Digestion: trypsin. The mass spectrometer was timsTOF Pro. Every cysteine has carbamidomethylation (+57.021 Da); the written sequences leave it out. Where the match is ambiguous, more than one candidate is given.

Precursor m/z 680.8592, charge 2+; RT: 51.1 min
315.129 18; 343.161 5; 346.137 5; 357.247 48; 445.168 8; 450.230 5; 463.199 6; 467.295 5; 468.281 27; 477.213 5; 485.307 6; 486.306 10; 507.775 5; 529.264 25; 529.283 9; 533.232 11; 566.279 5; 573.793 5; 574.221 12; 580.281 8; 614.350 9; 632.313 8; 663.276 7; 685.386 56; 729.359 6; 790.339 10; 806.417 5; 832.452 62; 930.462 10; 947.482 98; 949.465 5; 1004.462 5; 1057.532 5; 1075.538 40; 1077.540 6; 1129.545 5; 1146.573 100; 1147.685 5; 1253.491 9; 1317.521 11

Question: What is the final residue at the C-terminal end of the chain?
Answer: K, that is, lysine.

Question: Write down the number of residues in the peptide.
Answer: 12 amino acid residues.

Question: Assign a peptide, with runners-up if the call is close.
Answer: TLAQDFAEQPIK, probability 0.99

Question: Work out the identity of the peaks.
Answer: 315.129 is internal-AQD, 357.247 is y3, 467.295 is y4-H2O, 468.281 is y4-NH3, 485.307 is y4, 529.264 is b5, 573.793 is y10²⁺, 614.350 is y5, 685.386 is y6, 729.359 is b7-H2O, 832.452 is y7, 930.462 is y8-NH3, 947.482 is y8, 1004.462 is b9, 1057.532 is y9-H2O, 1075.538 is y9, 1129.545 is y10-NH3, 1146.573 is y10

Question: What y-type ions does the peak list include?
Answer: y3, y4, y5, y6, y7, y8, y9 and y10.

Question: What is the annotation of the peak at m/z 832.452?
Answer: m/z 832.452 is y7: the last 7 residues (FAEQPIK), charge 1+.

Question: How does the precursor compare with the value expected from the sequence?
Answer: That is an error of +0.3 ppm, since the calculated m/z is 680.8590.